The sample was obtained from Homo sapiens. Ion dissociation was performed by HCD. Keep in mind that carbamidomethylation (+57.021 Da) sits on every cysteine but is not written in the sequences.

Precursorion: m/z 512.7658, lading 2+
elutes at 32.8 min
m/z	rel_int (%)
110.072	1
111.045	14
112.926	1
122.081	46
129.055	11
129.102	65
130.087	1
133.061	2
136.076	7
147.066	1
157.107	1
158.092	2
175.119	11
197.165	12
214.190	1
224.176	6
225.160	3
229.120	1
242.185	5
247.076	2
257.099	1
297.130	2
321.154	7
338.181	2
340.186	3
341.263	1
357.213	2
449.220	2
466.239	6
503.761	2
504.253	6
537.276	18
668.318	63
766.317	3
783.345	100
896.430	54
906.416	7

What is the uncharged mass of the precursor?
It is 1023.517 Da, since (m/z − 1.00728) × 2 gives that value.

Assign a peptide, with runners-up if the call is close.
KLDMAQYR - 0.99

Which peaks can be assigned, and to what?
- 175.119: y1
- 338.181: y2
- 466.239: y3
- 537.276: y4
- 668.318: y5
- 783.345: y6
- 896.430: y7
- 242.185: b2
- 357.213: b3
- 157.107: y1-H2O
- 158.092: y1-NH3
- 321.154: y2-NH3
- 449.220: y3-NH3
- 766.317: y6-NH3
- 224.176: b2-H2O
- 225.160: b2-NH3
- 340.186: b3-NH3
- 214.190: a2
- 503.761: parent-H2O^2+
- 504.253: parent-NH3^2+
- 229.120: int(LD)
- 247.076: int(DM)
- 136.076: immonium Y

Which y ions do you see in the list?
y1, y2, y3, y4, y5, y6 and y7.